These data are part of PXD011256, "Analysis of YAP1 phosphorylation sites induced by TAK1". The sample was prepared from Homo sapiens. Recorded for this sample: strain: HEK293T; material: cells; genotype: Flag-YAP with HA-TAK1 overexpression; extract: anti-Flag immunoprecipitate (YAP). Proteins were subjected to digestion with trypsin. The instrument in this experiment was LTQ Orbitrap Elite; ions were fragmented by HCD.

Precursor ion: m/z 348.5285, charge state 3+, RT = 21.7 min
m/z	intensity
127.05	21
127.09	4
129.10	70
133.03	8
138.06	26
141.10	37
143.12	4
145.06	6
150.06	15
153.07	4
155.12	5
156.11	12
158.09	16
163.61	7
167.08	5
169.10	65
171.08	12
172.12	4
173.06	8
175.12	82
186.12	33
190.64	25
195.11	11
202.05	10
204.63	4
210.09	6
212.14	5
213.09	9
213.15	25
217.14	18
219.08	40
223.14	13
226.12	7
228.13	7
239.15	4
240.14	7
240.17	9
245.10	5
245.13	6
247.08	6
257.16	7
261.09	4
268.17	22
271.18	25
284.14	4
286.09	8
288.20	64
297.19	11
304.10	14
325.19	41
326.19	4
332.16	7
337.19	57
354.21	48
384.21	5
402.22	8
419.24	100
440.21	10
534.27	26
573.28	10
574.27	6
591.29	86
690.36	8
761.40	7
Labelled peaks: y1 at 175.12, y2 at 288.20, y3 at 419.24, y4 at 534.27, y5 at 591.29, y6 at 690.36, y7 at 761.40, b2 at 186.12, b4 at 354.21, y1-NH3 at 158.09, y2-NH3 at 271.18, y3-NH3 at 402.22, y5-H2O at 573.28, y5-NH3 at 574.27, b2-NH3 at 169.10, b4-NH3 at 337.19, internal GD-CO at 145.06, internal GD at 173.06, internal ML-CO at 217.14, internal DM-CO at 219.08, internal AVG at 228.13, internal ML at 245.13, internal DM at 247.08, internal PAV at 268.17, internal KPA at 297.19, internal GDM at 304.10, internal PAVG at 325.19, internal PAVGD at 440.21
Shortlist:
#1 GKPAVGDMLR - 99%
Formula: C44H78N14O13S
Theoretical neutral mass: 1042.5593 Da
Bonds covered: 8 of 9
Source protein: FMR1-interacting protein NUFIP2 (NUFIP2, Q7Z417)
Measured neutral mass: 1042.564 Da